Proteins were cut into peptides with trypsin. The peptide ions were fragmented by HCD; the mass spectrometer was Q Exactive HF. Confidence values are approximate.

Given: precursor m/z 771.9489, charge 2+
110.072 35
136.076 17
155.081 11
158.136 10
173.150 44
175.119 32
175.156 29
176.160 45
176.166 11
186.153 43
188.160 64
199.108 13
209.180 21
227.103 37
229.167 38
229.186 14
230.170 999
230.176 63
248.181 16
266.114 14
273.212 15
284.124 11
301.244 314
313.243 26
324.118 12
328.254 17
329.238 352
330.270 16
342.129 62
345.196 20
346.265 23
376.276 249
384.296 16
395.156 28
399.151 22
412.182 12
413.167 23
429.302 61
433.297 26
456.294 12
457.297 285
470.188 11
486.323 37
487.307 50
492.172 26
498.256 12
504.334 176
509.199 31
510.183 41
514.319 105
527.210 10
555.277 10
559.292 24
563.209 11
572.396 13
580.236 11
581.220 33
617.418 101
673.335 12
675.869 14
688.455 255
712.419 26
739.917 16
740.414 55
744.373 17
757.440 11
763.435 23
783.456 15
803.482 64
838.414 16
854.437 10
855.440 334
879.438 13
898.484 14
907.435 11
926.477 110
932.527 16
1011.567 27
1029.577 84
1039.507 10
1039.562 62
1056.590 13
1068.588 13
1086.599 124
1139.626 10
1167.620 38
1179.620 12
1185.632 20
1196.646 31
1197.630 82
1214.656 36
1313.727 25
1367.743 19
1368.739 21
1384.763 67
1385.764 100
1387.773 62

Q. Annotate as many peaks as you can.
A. {"internal GP": 155.081, "internal PE-CO": 199.108, "internal PE": 227.103, "cleaved tag": 230.170, "internal GPE-H2O": 266.114, "internal GPE": 284.124, "a1+": 301.244, "internal PED-H2O": 324.118, "b1+": 329.238, "internal PED": 342.129, "y1+": 376.276, "internal GPED": 399.151, "internal QGPE": 412.182, "internal PEDA": 413.167, "a2+": 429.302, "b2+": 457.297, "a3+": 486.323, "y2-NH3+": 487.307, "y2+": 504.334, "b3+": 514.319, "y3+": 617.418, "y4+": 688.455, "a5+": 712.419, "b5+": 740.414, "p-NH3++": 763.435, "y5+": 803.482, "b6-NH3+": 838.414, "b6+": 855.440, "a7+": 898.484, "b7+": 926.477, "y6+": 932.527, "y7-H2O+": 1011.567, "y7+": 1029.577, "b8+": 1039.562, "y8-H2O+": 1068.588, "y8+": 1086.599, "a9+": 1139.626, "b9+": 1167.620, "y9-H2O+": 1196.646, "y9-NH3+": 1197.630, "y9+": 1214.656}

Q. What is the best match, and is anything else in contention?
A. [TMT6plex]-VQGPEDALQK[TMT6plex] (0.99)
Probably mixed in: [TMT6plex]-DVDNAYM[Oxidation]IK[TMT6plex], 2+, precursor 771.92. Ions: b3+ 559.292, b4+ 673.335, b5+ 744.373, b6+ 907.435